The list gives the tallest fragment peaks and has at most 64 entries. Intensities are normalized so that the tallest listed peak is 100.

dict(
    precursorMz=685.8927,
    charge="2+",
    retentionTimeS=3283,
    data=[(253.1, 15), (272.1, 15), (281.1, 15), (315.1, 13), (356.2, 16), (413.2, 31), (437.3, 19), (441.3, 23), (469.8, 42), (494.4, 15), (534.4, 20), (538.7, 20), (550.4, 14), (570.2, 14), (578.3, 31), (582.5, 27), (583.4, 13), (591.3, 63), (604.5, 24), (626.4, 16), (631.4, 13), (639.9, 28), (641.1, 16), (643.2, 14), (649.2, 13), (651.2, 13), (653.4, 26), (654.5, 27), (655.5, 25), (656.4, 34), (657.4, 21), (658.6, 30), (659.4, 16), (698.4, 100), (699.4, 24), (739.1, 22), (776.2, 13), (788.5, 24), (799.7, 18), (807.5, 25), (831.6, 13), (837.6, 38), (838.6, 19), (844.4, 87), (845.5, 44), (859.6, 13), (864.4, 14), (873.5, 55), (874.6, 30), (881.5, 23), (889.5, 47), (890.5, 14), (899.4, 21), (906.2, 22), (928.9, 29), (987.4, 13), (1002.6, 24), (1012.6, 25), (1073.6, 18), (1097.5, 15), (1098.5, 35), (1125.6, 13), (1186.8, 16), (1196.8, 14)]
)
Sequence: [Formyl]-RIALTDNSLIAR (prob. 80%)
Peak assignments: 788.5 -> y7 | 889.5 -> y8 | 1002.6 -> y9 | 1073.6 -> y10 | 1186.8 -> y11 | 698.4 -> b6 | 899.4 -> b8 | 1012.6 -> b9 | 1125.6 -> b10 | 1196.8 -> b11 | 281.1 -> b2-NH3 | 881.5 -> b8-H2O | 699.4 -> b6 M+1 | 890.5 -> y8 M+1

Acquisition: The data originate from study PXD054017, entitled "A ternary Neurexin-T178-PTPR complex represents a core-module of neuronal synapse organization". Organisms in this study: Mus musculus and Rattus norvegicus. Brain or neuron membrane fractions solubilized in CL-91, affinity-purified, run briefly on SDS-PAGE, lanes cut in two sections, in-gel trypsin digest; nanoLC C18, acetic acid/acetonitrile gradient, Orbitrap Elite (CID top10) or Q Exactive HF-X (HCD top25), positive mode. Experimental condition: material: brain membrane fraction; treatment: affinity purification with anti-GBRG2; method: Orbitrap Elite, CID top10. Peptides were produced with trypsin as the protease. Fragment tolerance: 0.5 m/z.